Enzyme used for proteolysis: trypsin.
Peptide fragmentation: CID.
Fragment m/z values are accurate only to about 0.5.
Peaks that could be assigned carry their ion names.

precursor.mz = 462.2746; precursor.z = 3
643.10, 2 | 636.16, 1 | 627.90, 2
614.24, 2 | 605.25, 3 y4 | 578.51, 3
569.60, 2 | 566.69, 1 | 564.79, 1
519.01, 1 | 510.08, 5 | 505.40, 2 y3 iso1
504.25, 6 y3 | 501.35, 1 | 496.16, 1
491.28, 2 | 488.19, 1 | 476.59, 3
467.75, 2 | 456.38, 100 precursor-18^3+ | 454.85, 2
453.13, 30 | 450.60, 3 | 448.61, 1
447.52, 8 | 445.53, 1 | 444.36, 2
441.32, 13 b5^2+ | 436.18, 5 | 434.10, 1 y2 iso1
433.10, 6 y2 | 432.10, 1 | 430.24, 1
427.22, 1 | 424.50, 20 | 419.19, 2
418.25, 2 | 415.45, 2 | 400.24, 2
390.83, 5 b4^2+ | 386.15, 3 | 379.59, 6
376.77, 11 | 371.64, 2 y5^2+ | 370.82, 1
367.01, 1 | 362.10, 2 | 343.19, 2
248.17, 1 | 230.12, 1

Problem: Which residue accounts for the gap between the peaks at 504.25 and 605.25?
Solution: The spacing of 101.00 matches threonine (T), whose residue mass is 101.05.

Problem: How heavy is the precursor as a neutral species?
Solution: Evaluating 3 × (m/z − 1.00728) gives 1383.802 Da.

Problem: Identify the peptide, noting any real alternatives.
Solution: (+229.16)-WVQHTAGK(+229.16) [0.95]

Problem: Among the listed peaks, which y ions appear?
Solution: y2, y3, y4 and y5.

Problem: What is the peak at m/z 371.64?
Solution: m/z 371.64 is identified as y5^2+, representing the last 5 residues (HTAGK), charge 2+.